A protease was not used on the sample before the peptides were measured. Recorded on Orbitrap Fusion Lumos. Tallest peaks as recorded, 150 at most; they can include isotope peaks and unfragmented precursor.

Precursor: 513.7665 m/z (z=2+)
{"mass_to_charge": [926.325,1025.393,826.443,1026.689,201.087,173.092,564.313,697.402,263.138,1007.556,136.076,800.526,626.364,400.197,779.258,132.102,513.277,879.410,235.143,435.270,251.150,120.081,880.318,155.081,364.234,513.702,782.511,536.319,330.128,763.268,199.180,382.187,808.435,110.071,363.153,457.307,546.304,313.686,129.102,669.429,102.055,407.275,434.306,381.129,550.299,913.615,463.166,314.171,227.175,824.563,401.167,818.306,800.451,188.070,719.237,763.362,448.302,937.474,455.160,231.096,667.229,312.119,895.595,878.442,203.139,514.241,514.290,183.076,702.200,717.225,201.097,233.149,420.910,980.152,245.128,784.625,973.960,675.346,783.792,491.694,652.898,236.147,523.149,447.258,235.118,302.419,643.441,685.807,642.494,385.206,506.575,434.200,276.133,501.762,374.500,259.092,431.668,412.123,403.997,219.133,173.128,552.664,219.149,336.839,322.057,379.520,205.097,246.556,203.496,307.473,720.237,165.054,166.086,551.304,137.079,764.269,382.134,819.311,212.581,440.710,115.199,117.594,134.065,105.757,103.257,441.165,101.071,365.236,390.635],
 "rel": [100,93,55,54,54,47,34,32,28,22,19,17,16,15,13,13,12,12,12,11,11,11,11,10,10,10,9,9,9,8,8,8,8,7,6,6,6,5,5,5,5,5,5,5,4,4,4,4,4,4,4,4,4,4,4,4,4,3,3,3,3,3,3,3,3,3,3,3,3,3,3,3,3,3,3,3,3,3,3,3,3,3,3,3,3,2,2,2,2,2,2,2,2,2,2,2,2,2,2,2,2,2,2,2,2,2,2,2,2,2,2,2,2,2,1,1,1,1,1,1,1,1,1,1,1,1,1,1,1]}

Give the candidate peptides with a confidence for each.
AEEALLHPF
ID confidence: 0.99

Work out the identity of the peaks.
y7 826.443, b2 201.087, a2 173.092, y6 697.402, y2 263.138, y5 626.364, y3 400.197, internal ALLH 435.270, Imm-F 120.081, internal LLH 364.234, b3 330.128, y3-18 382.187, y7-18 808.435, Imm-H 110.071, y5^2 313.686, Imm-E 102.055, internal EAL 314.171, b4 401.167, y8-18 937.474, b3-18 312.119, b2-18 183.076, y2-18 245.128, y1 166.086, internal LLH 13C 365.236

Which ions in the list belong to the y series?
y1, y2, y3, y5, y6 and y7.

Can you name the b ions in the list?
b2, b3 and b4.

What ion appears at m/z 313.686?
The annotation at m/z 313.686 is y5^2, which stands for the last 5 residues (LLHPF), charge 2+.